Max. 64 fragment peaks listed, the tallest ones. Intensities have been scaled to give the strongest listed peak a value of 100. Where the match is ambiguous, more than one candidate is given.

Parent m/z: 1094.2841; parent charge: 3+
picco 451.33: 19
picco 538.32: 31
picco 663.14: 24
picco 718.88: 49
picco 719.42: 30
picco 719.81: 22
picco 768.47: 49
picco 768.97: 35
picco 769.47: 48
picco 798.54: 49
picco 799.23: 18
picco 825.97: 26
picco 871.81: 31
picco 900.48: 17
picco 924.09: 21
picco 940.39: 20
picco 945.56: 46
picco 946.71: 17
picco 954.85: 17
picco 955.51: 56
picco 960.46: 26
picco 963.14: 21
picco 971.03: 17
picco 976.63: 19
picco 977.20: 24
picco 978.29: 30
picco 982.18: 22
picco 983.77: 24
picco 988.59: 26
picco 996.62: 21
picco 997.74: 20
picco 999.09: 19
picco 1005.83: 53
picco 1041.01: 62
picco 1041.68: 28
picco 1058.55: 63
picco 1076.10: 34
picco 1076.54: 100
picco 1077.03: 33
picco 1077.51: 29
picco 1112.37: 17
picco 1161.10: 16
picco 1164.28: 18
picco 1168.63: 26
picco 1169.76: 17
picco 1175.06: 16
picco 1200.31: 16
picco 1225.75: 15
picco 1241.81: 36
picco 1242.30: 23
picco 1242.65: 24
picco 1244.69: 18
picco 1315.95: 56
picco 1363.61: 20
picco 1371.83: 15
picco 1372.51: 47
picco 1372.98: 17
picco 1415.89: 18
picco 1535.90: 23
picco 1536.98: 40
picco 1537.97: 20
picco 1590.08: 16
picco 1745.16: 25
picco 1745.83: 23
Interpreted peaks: y1 = 451.33, y2 = 538.32, b9(2+) = 718.88, b10(2+) = 768.47, y4 = 798.54, b13(2+) = 940.39, y5 = 945.56, y5 13C = 946.71, y6-NH3 = 1041.68, y6 = 1058.55, b16(2+) = 1112.37, b17(2+) = 1168.63, b18(2+) = 1242.30, b19(2+) = 1315.95, b20(2+) = 1372.51, b10 = 1535.90, y12 = 1745.83
Candidate sequences: {"[TMTpro]-FNRPFLMIIVPMDTQN[Deamidated]IFFISK[TMTpro]": "uncertain", "[TMTpro]-FN[Deamidated]RPFLMIIVPMDTQNIFFISK[TMTpro]": "outside chance", "[TMTpro]-FNRPFLMIIVPMDTQ[Deamidated]NIFFISK[TMTpro]": "outside chance", "[TMTpro]-FNRPFLMIIVPMDTQNIFFISK[TMTpro] with an M+1 precursor": "outside chance"}
Precursor neutral mass: 3279.830 Da

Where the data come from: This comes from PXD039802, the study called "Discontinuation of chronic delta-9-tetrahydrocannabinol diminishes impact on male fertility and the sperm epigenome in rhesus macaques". Material from Macaca mulatta was analysed. Digestion: trypsin. Run on Orbitrap Fusion. Fragment m/z values are accurate only to about 0.5.